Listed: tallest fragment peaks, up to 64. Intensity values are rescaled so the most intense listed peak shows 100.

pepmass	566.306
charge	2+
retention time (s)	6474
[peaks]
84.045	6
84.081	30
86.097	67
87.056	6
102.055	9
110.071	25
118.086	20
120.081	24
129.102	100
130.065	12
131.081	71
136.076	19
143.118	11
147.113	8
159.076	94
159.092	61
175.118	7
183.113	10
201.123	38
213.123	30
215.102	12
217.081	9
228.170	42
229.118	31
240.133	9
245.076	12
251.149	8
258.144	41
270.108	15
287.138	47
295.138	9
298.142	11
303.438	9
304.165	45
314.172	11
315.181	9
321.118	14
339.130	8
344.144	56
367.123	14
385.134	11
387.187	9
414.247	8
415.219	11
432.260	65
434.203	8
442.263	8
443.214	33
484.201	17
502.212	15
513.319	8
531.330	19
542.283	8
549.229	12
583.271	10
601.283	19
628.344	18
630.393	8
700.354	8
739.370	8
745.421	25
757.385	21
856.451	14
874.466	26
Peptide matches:
* SAVEDVVKWV: 99%
Mods: none
Monoisotopic mass: 1130.5972 Da
Cleavages seen: 8 of 9
Protein match: NAD(P)H-flavin oxidoreductase (BATR1942_01490, A0ABM5LTT6)
Location: 212-221
Taxon: Bacillus atrophaeus
Stretches of unproven order: S1-A2
Fragment assignments: b2 (159.076), a2 (131.081), y3 (432.260), immonium W (159.092), internal VED (344.144), y2 (304.165), b3 (258.144), internal VEDV (443.214), immonium K-NH3 (84.081), y7 (874.466), y6 (745.421), y1 (118.086), b6 (601.283), y4 (531.330), b5-H2O (484.201), b5 (502.212), y7-H2O (856.451), internal DVV (314.172), b6-H2O (583.271), b4 (387.187), b3-H2O (240.133), immonium E (102.055), y4-H2O (513.319), y5 (630.393), y3-H2O (414.247), internal DVVK (442.263), b7 (700.354), immonium E-H2O (84.045)

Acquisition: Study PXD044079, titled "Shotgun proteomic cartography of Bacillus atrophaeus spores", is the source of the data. Species of origin: Bacillus atrophaeus ATCC 9372. Proteolytic enzyme: trypsin. The measurements were made on Q Exactive HF.